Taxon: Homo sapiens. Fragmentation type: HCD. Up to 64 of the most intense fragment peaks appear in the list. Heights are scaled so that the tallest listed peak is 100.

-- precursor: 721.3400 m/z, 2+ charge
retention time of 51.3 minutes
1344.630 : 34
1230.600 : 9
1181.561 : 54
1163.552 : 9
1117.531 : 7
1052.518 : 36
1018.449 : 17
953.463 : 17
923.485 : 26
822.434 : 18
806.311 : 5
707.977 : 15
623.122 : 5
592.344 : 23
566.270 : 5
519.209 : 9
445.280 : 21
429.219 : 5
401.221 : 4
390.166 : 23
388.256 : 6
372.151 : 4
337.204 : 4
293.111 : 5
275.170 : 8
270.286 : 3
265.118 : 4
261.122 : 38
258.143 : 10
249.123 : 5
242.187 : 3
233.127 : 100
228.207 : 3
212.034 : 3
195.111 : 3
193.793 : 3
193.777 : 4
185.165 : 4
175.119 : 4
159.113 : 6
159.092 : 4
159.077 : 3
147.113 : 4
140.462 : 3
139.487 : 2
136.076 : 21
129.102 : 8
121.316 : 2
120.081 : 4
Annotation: y(1)+ at 147.113, y(2)+ at 275.170, y(3)+ at 388.256, y(4)+ at 445.280, y(5)+ at 592.344, y(7)+ at 822.434, y(8)+ at 923.485, y(9)+ at 1052.518, y(10)+ at 1181.561, y(11)+ at 1344.630, b(2)+ at 261.122, b(3)+ at 390.166, b(4)+ at 519.209, y(1)-H2O+ at 129.102, y(2)-NH3+ at 258.143, y(10)-H2O+ at 1163.552, b(3)-H2O+ at 372.151, a(2)+ at 233.127, internal YE-CO at 265.118, internal YE at 293.111, immonium F at 120.081, immonium Y at 136.076
Match: PYEETTEFGLQK
Certainty: firm, 99%
Could also be: none close
Modified residues: none
Calculated monoisotopic mass: 1440.6773 Da
Precursor error: -8.2 ppm
Explained intensity: 76%
Backbone bonds with an ion: 10 of 11
From protein: Protein N-lysine methyltransferase METTL21A (METTL21A, Q8WXB1)
Taxon: Homo sapiens